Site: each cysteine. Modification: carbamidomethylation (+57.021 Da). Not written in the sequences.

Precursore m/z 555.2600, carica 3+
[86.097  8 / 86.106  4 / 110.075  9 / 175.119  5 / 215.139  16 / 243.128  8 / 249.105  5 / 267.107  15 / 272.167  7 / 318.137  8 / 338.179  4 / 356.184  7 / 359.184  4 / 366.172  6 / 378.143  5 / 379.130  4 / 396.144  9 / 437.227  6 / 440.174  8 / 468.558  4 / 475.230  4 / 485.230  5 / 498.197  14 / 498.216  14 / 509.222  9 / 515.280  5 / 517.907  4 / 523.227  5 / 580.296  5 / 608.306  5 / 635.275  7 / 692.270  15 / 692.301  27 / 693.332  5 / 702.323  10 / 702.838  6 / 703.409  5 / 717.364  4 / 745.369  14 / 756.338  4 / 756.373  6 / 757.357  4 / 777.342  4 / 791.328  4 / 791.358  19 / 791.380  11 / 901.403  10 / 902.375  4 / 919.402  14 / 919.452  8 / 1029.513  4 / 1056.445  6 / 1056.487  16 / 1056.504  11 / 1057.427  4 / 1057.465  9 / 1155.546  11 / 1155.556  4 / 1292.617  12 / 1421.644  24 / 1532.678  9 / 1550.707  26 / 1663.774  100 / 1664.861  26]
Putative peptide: IEEHVHQVGHCYR, probability 0.99
Molecular formula: C71H106N24O21S
Mass error: -6.2 ppm
From protein: Valine--tRNA ligase (valS, Q9ZK61)
Residues: 338-350
Taxon: Helicobacter pylori
Neutral mass: 1662.758 Da
Labelled peaks: imm. L/I at 86.097, y1 at 175.119, a2 at 215.139, y4^2 at 318.137, y2 at 338.179, y3 at 498.216, b5 at 608.306, y4 at 635.275, y5 at 692.301, y11-H2O^2 at 702.323, b6 at 745.369, y6 at 791.358, b9 at 1029.513, y8 at 1056.487, y9 at 1155.546, y10 at 1292.617, y11 at 1421.644, y12-H2O at 1532.678, y12 at 1550.707, precursor at 1663.774

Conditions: Experimental condition: organism: Helicobacter pylori. The proteins were cleaved with trypsin.